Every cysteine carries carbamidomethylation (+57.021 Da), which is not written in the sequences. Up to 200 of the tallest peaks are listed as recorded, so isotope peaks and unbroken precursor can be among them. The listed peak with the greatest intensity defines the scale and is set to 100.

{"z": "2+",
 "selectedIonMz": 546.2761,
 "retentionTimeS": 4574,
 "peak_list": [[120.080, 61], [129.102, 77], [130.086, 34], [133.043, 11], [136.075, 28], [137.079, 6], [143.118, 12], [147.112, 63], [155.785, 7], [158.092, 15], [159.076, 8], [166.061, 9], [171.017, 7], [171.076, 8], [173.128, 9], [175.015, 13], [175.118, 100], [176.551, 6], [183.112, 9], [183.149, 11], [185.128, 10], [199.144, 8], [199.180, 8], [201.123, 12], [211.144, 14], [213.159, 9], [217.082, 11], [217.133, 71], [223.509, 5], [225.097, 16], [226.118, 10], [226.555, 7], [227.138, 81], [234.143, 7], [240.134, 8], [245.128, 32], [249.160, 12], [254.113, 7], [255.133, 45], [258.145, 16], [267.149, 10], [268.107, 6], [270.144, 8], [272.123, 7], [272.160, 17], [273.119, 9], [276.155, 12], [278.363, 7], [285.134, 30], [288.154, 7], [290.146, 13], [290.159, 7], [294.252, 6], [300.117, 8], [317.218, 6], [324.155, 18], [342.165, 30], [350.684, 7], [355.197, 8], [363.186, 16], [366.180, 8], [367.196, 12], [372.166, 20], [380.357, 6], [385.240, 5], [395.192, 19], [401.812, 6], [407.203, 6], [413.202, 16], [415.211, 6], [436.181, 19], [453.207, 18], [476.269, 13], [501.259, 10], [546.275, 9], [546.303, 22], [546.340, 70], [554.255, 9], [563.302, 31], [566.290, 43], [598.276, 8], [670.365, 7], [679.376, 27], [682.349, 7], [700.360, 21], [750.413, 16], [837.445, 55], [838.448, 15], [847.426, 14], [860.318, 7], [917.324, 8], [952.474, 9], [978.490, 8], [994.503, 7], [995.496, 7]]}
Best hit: PFFHSLSEK
Probability correct: 90%
Chemical formula: C52H74N12O14
Calculated monoisotopic mass: 1090.5447 Da
Error: -6.5 ppm
Species: Homo sapiens
Precursor neutral mass: 1090.538 Da
Matched peaks:
ion	m/z
y1-H2O	129.102
a2	217.133
y1	147.112
Imm-F	120.080
y1-NH3	130.086
b2	245.128
y5	563.302
y6	700.360
internal FHS	372.166
y2-H2O	258.145
y3	363.186
y7	847.426
y4	476.269
y2	276.155
p^2	546.275
internal SLS-H2O	270.144
b5-H2O	598.276
y6^2	350.684
y6-H2O	682.349
y8	994.503
internal SLS	288.154
y7-H2O^2	415.211

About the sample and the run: The origin of the sample is Homo sapiens. Sample details: strain: OCI-AML5; material: cells. Proteins were digested with trypsin. The instrument in this experiment was Q Exactive HF; ions were fragmented by HCD.